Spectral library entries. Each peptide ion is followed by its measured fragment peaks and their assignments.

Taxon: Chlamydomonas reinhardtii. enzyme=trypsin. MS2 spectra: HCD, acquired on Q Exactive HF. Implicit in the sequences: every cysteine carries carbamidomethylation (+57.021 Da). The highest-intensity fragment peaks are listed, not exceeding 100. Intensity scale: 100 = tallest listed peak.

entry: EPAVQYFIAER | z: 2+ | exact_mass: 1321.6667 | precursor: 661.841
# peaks
[101.071, 11] (immonium Q)
[110.072, 10]
[111.045, 5]
[113.060, 8]
[120.081, 15] (immonium F)
[129.091, 8]
[129.102, 16]
[130.065, 13]
[130.086, 5]
[131.070, 15]
[131.118, 7]
[136.075, 12] (immonium Y)
[143.118, 52]
[147.101, 69]
[149.081, 14]
[157.097, 19]
[159.092, 24]
[169.097, 14]
[171.100, 6]
[171.113, 9]
[175.119, 47] (y_1)
[181.098, 9]
[183.065, 9]
[187.096, 6]
[199.107, 9] (a_2)
[199.181, 8]
[203.126, 5]
[205.107, 7]
[209.091, 9] (b_2-H2O)
[211.144, 12]
[213.159, 12]
[214.118, 7]
[224.911, 10]
[225.123, 5]
[226.120, 6]
[228.134, 13]
[230.076, 11]
[230.113, 8]
[242.150, 79]
[244.164, 6]
[245.077, 7]
[252.133, 21]
[256.166, 27]
[261.133, 7]
[265.154, 8]
[267.206, 6]
[283.140, 7]
[285.155, 7]
[291.143, 6]
[296.196, 10]
[298.139, 7] (b_3)
[299.172, 7] (internal AVQ)
[301.151, 16]
[327.202, 7]
[329.145, 60]
[335.190, 5]
[341.218, 15]
[351.202, 40]
[355.198, 6]
[367.197, 5]
[375.198, 16] (y_3)
[379.195, 16] (b_4-H2O)
[381.211, 6]
[382.209, 9]
[383.192, 10]
[396.222, 6] (internal PAVQ)
[397.214, 9]
[398.238, 12]
[400.218, 17]
[414.234, 6]
[421.243, 10]
[428.212, 7]
[440.224, 17]
[440.282, 5]
[442.229, 13]
[455.236, 5]
[457.251, 100]
[464.237, 5]
[488.282, 13] (y_4)
[496.277, 5]
[539.245, 6]
[556.321, 56]
[610.314, 5]
[635.351, 33] (y_5)
[638.316, 7]
[650.305, 6]
[655.343, 7]
[669.403, 34]
[751.401, 6]
[783.447, 64]
[798.417, 49] (y_6)
[836.406, 5]
[896.533, 60]
[909.444, 17] (y_7-NH3)
[926.474, 56] (y_7)
[994.498, 5]
[995.603, 6]
[1025.543, 6] (y_8)
[1096.560, 13]
[1249.513, 6]
Conf.: 99%

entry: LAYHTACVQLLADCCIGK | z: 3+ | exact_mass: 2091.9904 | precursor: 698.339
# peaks
[101.071, 63] (immonium Q)
[110.072, 26] (immonium H)
[116.071, 11]
[120.081, 26]
[129.103, 23] (y_1-H2O)
[130.086, 11] (y_1-NH3)
[133.043, 28] (immonium C(cam))
[136.076, 40] (immonium Y)
[143.118, 25]
[147.101, 35]
[147.113, 17] (y_1)
[149.081, 9]
[157.134, 28] (a_2)
[159.092, 12]
[169.133, 32]
[171.113, 15]
[175.119, 14]
[183.149, 9]
[185.129, 28] (b_2)
[186.124, 10] (y_2-H2O)
[197.128, 27]
[199.181, 17]
[204.134, 58] (y_2)
[214.155, 10]
[225.043, 12]
[227.176, 9]
[228.135, 21]
[239.095, 18]
[242.150, 13]
[265.118, 19]
[274.187, 40]
[276.065, 9]
[293.113, 10]
[299.062, 9]
[317.218, 18] (y_3)
[321.069, 11]
[325.113, 12]
[326.172, 10]
[345.087, 13]
[363.682, 9]
[395.191, 14]
[397.209, 12]
[409.184, 25] (b_7 2+)
[413.213, 9]
[416.122, 15]
[418.690, 11]
[420.235, 27]
[421.172, 9]
[426.704, 48]
[434.152, 9] (internal CCI)
[436.099, 14] (internal DCC)
[443.262, 54]
[444.724, 22]
[458.721, 17] (b_8 2+)
[461.231, 10]
[466.211, 10]
[466.716, 14]
[467.228, 24]
[475.230, 61]
[477.255, 16]
[485.251, 10] (b_4)
[507.132, 13] (internal ADCC)
[514.301, 20]
[522.749, 35] (b_9 2+)
[523.756, 41]
[529.204, 11]
[573.830, 10]
[589.327, 12]
[620.220, 9]
[637.277, 42] (y_5)
[643.343, 25]
[657.338, 18] (b_6)
[702.414, 12]
[708.367, 16]
[726.356, 19]
[733.304, 9]
[742.408, 10]
[752.308, 53] (y_6)
[755.351, 23]
[789.370, 11] (a_7)
[817.366, 63] (b_7)
[822.459, 12]
[823.343, 100] (y_7)
[825.319, 15]
[830.474, 26]
[839.461, 69]
[852.394, 12]
[888.442, 9] (a_8)
[893.487, 9]
[916.436, 37] (b_8)
[931.414, 10]
[936.428, 54] (y_8)
[977.545, 23]
[1044.491, 61] (b_9)
[1049.517, 28] (y_9)
[1050.507, 17]
[1105.589, 9]
[1157.573, 23] (b_10)
[1256.624, 10]
[1349.590, 12]
Conf.: 99%

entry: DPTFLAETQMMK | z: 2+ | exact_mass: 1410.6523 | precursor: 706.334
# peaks
[101.071, 9] (immonium Q)
[102.055, 3] (immonium E)
[104.053, 7] (immonium M)
[105.718, 3]
[110.072, 6]
[120.081, 26] (immonium F)
[125.071, 4]
[129.102, 12] (y_1-H2O)
[130.086, 9] (y_1-NH3)
[136.076, 9]
[147.101, 4]
[147.113, 18] (y_1)
[159.092, 4]
[167.081, 7]
[171.113, 11] (internal PT-CO)
[175.119, 6]
[181.097, 12] (internal PT-H2O)
[185.092, 52] (a_2)
[185.128, 6] (internal LA)
[195.076, 14] (b_2-H2O)
[196.060, 6]
[199.108, 15] (internal PT)
[200.103, 3]
[201.088, 6] (internal AE)
[203.117, 5]
[212.102, 4] (internal TQ-H2O)
[213.087, 41] (b_2)
[221.128, 27] (internal TF-CO)
[230.113, 15] (internal TQ)
[232.140, 3]
[233.165, 6] (internal FL-CO)
[249.123, 18] (internal TF)
[252.097, 8]
[254.113, 6]
[260.105, 4] (internal QM)
[261.159, 5] (internal FL)
[268.129, 8]
[269.113, 3]
[270.108, 7]
[278.113, 15]
[278.153, 16] (y_2)
[279.097, 3]
[284.124, 4]
[286.139, 5] (a_3)
[296.124, 100] (b_3-H2O)
[314.135, 64] (b_3)
[314.169, 4] (internal LAE)
[328.164, 12] (internal PTF-H2O)
[332.196, 3] (internal FLA)
[341.145, 6] (internal ETQ-H2O)
[344.198, 7] (internal TFL-H2O)
[346.177, 7] (internal PTF)
[359.156, 6] (internal ETQ)
[361.153, 7] (internal TQM)
[362.206, 4] (internal TFL)
[376.185, 4]
[398.171, 3]
[409.194, 24] (y_3)
[411.193, 3]
[412.181, 5]
[415.193, 6]
[425.181, 10]
[430.194, 6] (internal AETQ)
[433.208, 8] (a_4)
[443.192, 28] (b_4-H2O)
[459.266, 11]
[461.201, 12] (b_4)
[485.236, 6]
[490.196, 4] (internal ETQM)
[519.241, 4] (y_4-H2O)
[520.224, 8] (y_4-NH3)
[537.250, 10] (y_4)
[543.280, 4]
[546.288, 4] (a_5)
[561.231, 10]
[574.286, 10] (b_5)
[588.313, 5]
[638.300, 27] (y_5)
[640.295, 4]
[645.322, 4] (b_6)
[655.314, 3]
[656.306, 4]
[674.329, 4]
[687.379, 7]
[748.391, 3]
[749.327, 5] (y_6-H2O)
[767.343, 21] (y_6)
[805.359, 3]
[816.421, 10]
[820.364, 4] (y_7-H2O)
[838.380, 61] (y_7)
[861.473, 3]
[901.449, 3]
[929.508, 5]
[933.446, 3] (y_8-H2O)
[934.431, 3] (y_8-NH3)
[951.463, 51] (y_8)
[1098.531, 25] (y_9)
[1199.582, 9] (y_10)
[1201.576, 3]
Conf.: 99%

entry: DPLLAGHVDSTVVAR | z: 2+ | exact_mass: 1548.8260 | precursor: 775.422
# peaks
[109.029, 17]
[110.071, 16] (immonium H)
[116.854, 16]
[120.081, 15]
[127.039, 28]
[129.066, 22]
[129.102, 29]
[130.065, 28]
[132.081, 16]
[136.076, 31]
[145.050, 30]
[147.101, 76]
[147.112, 31]
[159.091, 25]
[173.129, 93]
[175.119, 52] (y_1)
[183.065, 20]
[185.093, 31] (a_2)
[187.108, 16]
[201.123, 36]
[211.144, 29]
[212.103, 17]
[213.087, 35] (b_2)
[216.877, 14]
[219.087, 33]
[226.118, 25]
[234.145, 76]
[239.115, 16]
[240.098, 52]
[257.123, 18]
[287.149, 19]
[304.112, 23] (internal DST)
[324.227, 21] (internal PLL)
[326.171, 89] (b_3)
[347.228, 20]
[373.134, 16]
[401.217, 17]
[403.205, 37]
[413.341, 15]
[426.740, 16]
[439.257, 34] (b_4)
[472.204, 19]
[511.284, 15]
[551.261, 16]
[556.796, 33]
[612.841, 24] (y_12 2+)
[632.379, 29] (y_6)
[654.297, 18]
[718.415, 30]
[736.303, 50]
[747.398, 40] (y_7)
[758.407, 24]
[767.368, 27]
[837.214, 17]
[847.448, 24]
[849.383, 54]
[886.460, 17]
[935.519, 16]
[948.457, 100]
[983.516, 20] (y_9)
[1040.542, 57] (y_10)
[1047.521, 25]
[1111.591, 74] (y_11)
[1134.541, 42]
[1164.613, 23]
[1224.656, 22] (y_12)
[1237.614, 26]
[1350.613, 18]
Conf.: 99%

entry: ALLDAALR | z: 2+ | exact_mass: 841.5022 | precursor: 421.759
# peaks
[110.301, 1]
[112.087, 3] (immonium R-NH3)
[115.087, 1]
[116.070, 3]
[120.081, 13]
[129.102, 3]
[130.086, 2]
[131.070, 2]
[131.867, 1]
[136.076, 4]
[143.118, 6]
[147.101, 2]
[147.113, 3]
[157.108, 1] (y_1-H2O)
[157.114, 1]
[157.134, 100] (a_2)
[157.144, 2]
[158.092, 5] (y_1-NH3)
[169.134, 2]
[171.114, 2]
[171.149, 3]
[173.128, 6]
[175.119, 29] (y_1)
[183.113, 5]
[185.128, 37] (b_2)
[187.108, 4]
[187.144, 3]
[199.180, 5] (internal LL-CO)
[201.123, 6] (internal LD-CO)
[215.139, 2]
[227.175, 3] (internal LL)
[229.118, 5] (internal LD)
[255.146, 2]
[258.109, 8] (internal DAA)
[271.176, 7] (y_2-NH3)
[272.172, 13]
[285.118, 2]
[288.203, 3] (y_2)
[295.103, 2]
[298.214, 2] (b_3)
[300.156, 4] (internal LDA)
[313.114, 2]
[342.210, 3] (y_3-NH3)
[343.198, 2]
[359.239, 5] (y_3)
[371.192, 6] (internal LDAA)
[385.254, 3]
[399.123, 2]
[401.287, 3]
[413.250, 2]
[414.174, 2]
[430.277, 49] (y_4)
[430.336, 2]
[443.229, 2]
[472.286, 4]
[500.608, 2]
[528.283, 3]
[532.324, 3]
[545.303, 53] (y_5)
[573.333, 3]
[640.380, 2] (y_6-H2O)
[641.363, 3] (y_6-NH3)
[644.367, 5]
[658.388, 54] (y_6)
[672.402, 4]
[731.406, 6]
[771.467, 2] (y_7)
Conf.: 99%